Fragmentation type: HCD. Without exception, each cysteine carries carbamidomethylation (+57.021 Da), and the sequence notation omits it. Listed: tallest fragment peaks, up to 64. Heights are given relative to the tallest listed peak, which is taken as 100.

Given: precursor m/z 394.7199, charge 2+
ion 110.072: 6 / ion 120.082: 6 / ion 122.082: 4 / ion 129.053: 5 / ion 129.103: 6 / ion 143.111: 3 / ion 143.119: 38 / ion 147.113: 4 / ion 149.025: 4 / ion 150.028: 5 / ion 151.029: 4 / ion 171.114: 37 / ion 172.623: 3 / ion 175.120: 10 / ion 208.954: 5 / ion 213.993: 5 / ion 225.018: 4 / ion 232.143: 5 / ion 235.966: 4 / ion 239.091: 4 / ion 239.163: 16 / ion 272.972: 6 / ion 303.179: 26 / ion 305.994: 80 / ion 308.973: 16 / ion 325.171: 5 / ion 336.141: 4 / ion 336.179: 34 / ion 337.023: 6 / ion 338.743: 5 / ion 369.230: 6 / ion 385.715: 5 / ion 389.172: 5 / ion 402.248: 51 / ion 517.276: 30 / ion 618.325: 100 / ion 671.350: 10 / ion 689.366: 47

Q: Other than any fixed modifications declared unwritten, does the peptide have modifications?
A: No.

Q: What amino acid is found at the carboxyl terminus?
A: It is arginine (R).

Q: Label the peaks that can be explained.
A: a2 (143.12), b2 (171.11), y1 (175.12), y2 (232.14), y3 (303.18), y7-18(2+) (336.18), precursor-18(2+) (385.72), y4 (402.25), y5 (517.28), y6 (618.33), y7-18 (671.35), y7 (689.37)

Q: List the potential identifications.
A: VATDVAGR
Probability correct: 0.99

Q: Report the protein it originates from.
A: Probable ATP-dependent RNA helicase DDX23 (DDX23, Q9BUQ8), residues 719 to 726.